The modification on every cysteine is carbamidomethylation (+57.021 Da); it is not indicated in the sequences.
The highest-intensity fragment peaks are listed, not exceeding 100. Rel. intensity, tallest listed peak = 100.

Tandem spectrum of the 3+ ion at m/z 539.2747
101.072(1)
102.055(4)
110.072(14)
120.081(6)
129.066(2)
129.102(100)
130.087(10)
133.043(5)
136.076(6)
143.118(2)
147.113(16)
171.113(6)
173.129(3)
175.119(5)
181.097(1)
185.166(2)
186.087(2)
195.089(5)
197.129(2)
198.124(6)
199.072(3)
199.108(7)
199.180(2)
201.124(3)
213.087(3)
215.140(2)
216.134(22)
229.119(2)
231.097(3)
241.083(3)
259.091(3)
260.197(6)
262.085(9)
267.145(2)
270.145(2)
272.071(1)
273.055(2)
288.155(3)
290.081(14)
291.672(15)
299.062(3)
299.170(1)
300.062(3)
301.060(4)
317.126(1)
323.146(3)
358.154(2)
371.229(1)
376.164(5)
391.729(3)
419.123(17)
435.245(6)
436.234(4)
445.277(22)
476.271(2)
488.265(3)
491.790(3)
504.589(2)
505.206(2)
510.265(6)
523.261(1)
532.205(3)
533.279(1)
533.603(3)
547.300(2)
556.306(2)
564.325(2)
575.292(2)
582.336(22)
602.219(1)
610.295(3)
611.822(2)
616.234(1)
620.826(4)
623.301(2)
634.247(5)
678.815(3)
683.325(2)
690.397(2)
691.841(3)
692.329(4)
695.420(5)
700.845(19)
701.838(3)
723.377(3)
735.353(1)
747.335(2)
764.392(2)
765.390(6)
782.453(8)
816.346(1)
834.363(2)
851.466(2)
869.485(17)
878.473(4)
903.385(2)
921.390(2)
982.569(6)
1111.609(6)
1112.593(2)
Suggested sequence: SKCEELSSLHGQLK
Confidence: 99%
Modifications: only the fixed ones; Formula: C67H114N20O24S; Calculated mass: 1614.8036 Da; Bond coverage: 12 of 13; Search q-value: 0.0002
Fragment ions: [(147.113, "y1"), (260.197, "y2"), (445.277, "y4"), (582.336, "y5"), (291.672, "y5++"), (695.420, "y6"), (782.453, "y7"), (391.729, "y7++"), (869.485, "y8"), (435.245, "y8++"), (982.569, "y9"), (491.790, "y9++"), (1111.609, "y10"), (556.306, "y10++"), (620.826, "y11++"), (700.845, "y12++"), (510.265, "y13+++"), (216.134, "b2"), (376.164, "b3"), (505.206, "b4"), (634.247, "b5"), (747.335, "b6"), (834.363, "b7"), (921.390, "b8"), (678.815, "b12++"), (735.353, "b13++"), (129.102, "y1-H2O"), (130.087, "y1-NH3"), (371.229, "y3-NH3"), (851.466, "y8-H2O"), (547.300, "y10-H2O++"), (611.822, "y11-H2O++"), (691.841, "y12-H2O++"), (692.329, "y12-NH3++"), (198.124, "b2-H2O"), (199.108, "b2-NH3"), (358.154, "b3-H2O"), (616.234, "b5-H2O"), (903.385, "b8-H2O"), (533.603, "prec-NH3+++"), (173.129, "LS-CO internal"), (186.087, "GQ internal"), (195.089, "HG internal"), (201.124, "LS internal"), (231.097, "EE-CO internal"), (241.083, "EE-H2O internal"), (259.091, "EE internal"), (262.085, "CE-CO internal"), (270.145, "LSS-H2O internal"), (272.071, "CE-H2O internal"), (288.155, "LSS internal"), (290.081, "CE internal"), (299.170, "GQL internal"), (323.146, "HGQ internal"), (419.123, "CEE internal"), (436.234, "LHGQ internal"), (532.205, "CEEL internal"), (101.072, "immonium Q"), (102.055, "immonium E"), (110.072, "immonium H"), (133.043, "immonium C(cam)")]

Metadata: The origin of the sample is Mus musculus. Sample details: strain: E14 mouse embryonic stem cells; material: cell lysate; genotype: stable expression of human PADI4; extract: cyclic peptide pull-down. Proteins were subjected to digestion with trypsin. Measured on Q Exactive (HCD).